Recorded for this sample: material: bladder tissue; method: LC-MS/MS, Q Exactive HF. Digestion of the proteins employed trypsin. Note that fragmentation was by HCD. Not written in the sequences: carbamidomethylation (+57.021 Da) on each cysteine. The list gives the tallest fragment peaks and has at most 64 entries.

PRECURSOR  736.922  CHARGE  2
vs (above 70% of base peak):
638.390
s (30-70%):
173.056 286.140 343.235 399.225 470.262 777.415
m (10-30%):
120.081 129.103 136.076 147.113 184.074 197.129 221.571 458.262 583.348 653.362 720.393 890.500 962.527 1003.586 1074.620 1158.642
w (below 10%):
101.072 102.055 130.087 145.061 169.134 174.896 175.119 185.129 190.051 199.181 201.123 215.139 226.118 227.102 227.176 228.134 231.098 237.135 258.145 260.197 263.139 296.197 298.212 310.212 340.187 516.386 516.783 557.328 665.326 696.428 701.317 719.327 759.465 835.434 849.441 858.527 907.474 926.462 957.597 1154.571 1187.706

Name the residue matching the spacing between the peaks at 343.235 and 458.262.
Measured gap 115.027 versus residue mass 115.027: a match to aspartate (D).

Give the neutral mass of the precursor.
In daltons, 1471.829, from (m/z − 1.00728) × 2.

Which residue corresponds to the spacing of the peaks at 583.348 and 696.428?
gap=113.080; residue=leucine or isoleucine (L/I); residue mass=113.084

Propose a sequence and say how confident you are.
[Carbamyl]-EILALIGYVDPVK
ID confidence: 0.99

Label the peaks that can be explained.
102.055 Imm-E; 129.103 y1-H2O; 130.087 y1-NH3; 136.076 Imm-Y; 145.061 a1; 147.113 y1; 169.134 PV-CO internal; 173.056 b1; 185.129 LA internal; 197.129 PV internal; 199.181 IL-CO internal; 227.176 IL internal; 258.145 a2; 263.139 YV internal; 286.140 b2; 298.212 ILA internal; 343.235 y3; 399.225 b3; 458.262 y4; 470.262 b4; 557.328 y5; 583.348 b5; 696.428 b6; 720.393 y6; 777.415 y7; 890.500 y8; 1003.586 y9; 1074.620 y10; 1187.706 y11

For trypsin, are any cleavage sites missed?
Missed sites: 0.

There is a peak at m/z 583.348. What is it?
The ion observed at m/z 583.348 is b5. It represents the first 5 residues (EILAL), charge 1+.